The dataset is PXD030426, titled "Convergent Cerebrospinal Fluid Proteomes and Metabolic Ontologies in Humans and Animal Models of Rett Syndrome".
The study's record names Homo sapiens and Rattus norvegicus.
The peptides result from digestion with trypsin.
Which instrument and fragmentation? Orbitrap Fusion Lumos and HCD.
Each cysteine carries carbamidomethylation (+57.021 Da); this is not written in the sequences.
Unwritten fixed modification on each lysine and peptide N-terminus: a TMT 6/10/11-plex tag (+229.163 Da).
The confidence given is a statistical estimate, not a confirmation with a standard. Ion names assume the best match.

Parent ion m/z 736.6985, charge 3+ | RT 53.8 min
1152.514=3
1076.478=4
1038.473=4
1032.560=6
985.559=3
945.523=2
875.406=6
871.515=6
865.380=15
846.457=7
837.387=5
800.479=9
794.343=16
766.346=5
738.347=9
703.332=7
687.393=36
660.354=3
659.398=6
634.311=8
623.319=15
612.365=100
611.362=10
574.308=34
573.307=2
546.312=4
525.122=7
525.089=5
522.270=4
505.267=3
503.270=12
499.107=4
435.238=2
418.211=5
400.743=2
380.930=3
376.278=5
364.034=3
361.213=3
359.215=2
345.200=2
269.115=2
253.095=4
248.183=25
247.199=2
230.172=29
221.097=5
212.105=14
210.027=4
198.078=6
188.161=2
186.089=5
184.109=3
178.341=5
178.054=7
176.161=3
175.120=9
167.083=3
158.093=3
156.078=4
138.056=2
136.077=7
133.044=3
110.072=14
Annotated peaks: 175.120 (y1 +R) | 435.238 (y3 +PY) | 522.270 (y4 +S) | 623.319 (y5 +T) | 738.347 (y6 +D) | 875.406 (y7 +H) | 1038.473 (y8 +Y) | 1152.514 (y9 +N) | 503.270 (b3 +SGE) | 574.308 (b4 +A) | 687.393 (b5 +I) | 800.479 (b6 +I) | 871.515 (b7 +A) | 985.559 (b8 +N) | 158.093 (y1-NH3) | 418.211 (y3-NH3) | 546.312 (a4) | 659.398 (a5) | 110.072 (immonium H) | 136.077 (immonium Y) | 230.172 (tag ion)
Proposed peptide: SGEAIIANANYHDTSPYR
Assignment confidence: 99%
Not ruled out: none
PTMs: only the fixed ones; Chemical formula: C93[13C]4H147N26[15N]O32; Calculated mass: 2207.0810 Da; Order taken from the database: S1-E3, P16-Y17